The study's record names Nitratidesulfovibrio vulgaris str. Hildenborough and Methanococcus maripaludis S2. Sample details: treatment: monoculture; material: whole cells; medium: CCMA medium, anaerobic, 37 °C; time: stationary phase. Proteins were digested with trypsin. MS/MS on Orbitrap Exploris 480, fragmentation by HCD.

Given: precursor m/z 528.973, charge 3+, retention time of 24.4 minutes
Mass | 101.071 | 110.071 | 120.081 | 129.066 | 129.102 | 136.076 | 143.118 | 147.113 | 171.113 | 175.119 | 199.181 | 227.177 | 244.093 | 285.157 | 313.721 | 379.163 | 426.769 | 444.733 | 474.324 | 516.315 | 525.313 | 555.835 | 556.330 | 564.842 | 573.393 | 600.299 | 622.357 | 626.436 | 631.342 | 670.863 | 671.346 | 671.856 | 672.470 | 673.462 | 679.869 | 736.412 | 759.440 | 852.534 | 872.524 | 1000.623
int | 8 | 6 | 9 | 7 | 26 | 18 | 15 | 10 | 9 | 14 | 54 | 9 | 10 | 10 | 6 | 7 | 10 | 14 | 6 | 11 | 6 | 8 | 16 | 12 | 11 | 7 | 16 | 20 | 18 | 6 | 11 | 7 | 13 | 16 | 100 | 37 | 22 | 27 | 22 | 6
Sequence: LIDDQKLKDIVER (very strong)
Formula: C69H121N19O23 | Calculated mass: 1583.8883 Da | Cleavages seen: 10 of 12 | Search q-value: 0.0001 | Protein: Uncharacterized protein (MMP1268, Q6LXT0)
Marked peaks:
101.07  imm. Q
175.12  y1
199.18  a2
227.18  b2
244.09  int DQ
516.32  y4
555.84  y9-H2O²⁺
556.33  y9-NH3²⁺
564.84  y9²⁺
622.36  y10²⁺
631.34  y5
670.86  y11-H2O²⁺
679.87  y11²⁺
736.41  y12²⁺
759.44  y6
872.52  y7
1000.62  y8